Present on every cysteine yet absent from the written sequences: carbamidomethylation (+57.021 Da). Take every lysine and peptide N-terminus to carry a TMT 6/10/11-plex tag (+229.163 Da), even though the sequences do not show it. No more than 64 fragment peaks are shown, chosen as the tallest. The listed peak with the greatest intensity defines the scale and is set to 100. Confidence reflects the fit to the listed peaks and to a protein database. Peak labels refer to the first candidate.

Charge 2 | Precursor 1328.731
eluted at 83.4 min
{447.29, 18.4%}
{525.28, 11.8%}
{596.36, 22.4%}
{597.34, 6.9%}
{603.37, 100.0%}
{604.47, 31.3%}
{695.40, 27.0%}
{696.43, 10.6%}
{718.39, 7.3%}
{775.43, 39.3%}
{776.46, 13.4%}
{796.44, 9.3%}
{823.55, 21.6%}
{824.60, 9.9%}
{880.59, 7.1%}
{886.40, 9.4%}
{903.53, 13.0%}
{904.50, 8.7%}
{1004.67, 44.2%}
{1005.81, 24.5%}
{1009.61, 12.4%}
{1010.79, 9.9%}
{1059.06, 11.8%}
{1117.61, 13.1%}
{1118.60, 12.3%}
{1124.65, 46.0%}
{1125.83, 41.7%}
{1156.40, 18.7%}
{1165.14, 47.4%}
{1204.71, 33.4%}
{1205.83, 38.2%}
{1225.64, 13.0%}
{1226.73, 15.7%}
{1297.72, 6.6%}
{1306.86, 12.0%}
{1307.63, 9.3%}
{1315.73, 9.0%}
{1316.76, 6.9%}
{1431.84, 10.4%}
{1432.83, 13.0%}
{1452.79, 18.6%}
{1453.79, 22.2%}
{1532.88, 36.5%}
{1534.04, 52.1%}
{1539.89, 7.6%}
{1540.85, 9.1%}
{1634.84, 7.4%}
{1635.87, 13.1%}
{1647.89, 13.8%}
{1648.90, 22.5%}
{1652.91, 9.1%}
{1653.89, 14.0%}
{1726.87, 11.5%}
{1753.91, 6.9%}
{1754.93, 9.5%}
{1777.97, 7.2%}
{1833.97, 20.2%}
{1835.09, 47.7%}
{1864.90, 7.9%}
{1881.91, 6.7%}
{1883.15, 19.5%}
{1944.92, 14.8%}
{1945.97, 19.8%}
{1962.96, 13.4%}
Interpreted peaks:
- y2+ +AK, 447.29
- y4+ +GV, 603.37
- y5+ +D, 718.39
- y6+ +G, 775.43
- y7+ +Q, 903.53
- y8+ +T, 1004.67
- y9+ +L, 1117.61
- y10+ +S, 1204.71
- y12+ +VQ, 1431.84
- y13+ +T, 1532.88
- y14+ +D, 1647.89
- y16+ +GE, 1833.97
- b3+ +VPV, 525.28
- b4+ +A, 596.36
- b5+ +V, 695.40
- b6+ +Q, 823.55
- b7+ +G, 880.59
- b8+ +E, 1009.61
- b9+ +D, 1124.65
- b10+ +T, 1225.64
- b12+ +VQ, 1452.79
- b13+ +S, 1539.89
- b14+ +L, 1652.91
- b15+ +T, 1753.91
- b16+ +Q, 1881.91
- y11-NH3+, 1315.73
- y17-NH3+, 1944.92
- b14-H2O+, 1634.84
- b14-NH3+, 1635.87
- b16-NH3+, 1864.90
- b4+ iso1, 597.34
- y4+ iso1, 604.47
- b5+ iso1, 696.43
- y6+ iso1, 776.46
- y7+ iso1, 904.50
- y8+ iso1, 1005.81
- b8+ iso1, 1010.79
- y11-NH3+ iso1, 1316.76
- b13+ iso1, 1540.85
- y17-NH3+ iso1, 1945.97
Top hit: VPVAVQGEDTVQSLTQGDGVAK
Estimated confidence: very high
Modified residues: only the fixed ones; Formula: C109[13C]8H196N28[15N]2O39; Theoretical neutral mass: 2655.4485 Da; Explained intensity: 61%; From protein: Complement C3 (C3, P01024); Residues: 387-408

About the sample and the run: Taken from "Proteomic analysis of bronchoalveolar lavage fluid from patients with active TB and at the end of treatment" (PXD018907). The sample was sourced from Homo sapiens. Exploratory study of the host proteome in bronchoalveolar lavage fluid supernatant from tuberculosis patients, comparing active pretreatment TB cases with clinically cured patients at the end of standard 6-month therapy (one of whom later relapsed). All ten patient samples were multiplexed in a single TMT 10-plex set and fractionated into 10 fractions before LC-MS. Sample details: material: bronchoalveolar lavage fluid supernatant; mixed groups: active TB pretreatment and end of treatment in one TMT set; extract: albumin and IgG depleted, C18 StageTip fractionated peptides; fraction: fraction 3. The proteins had been digested by trypsin. Instrument and fragmentation method: Orbitrap Fusion Lumos, CID. Expect fragment mass errors of up to 0.5 m/z.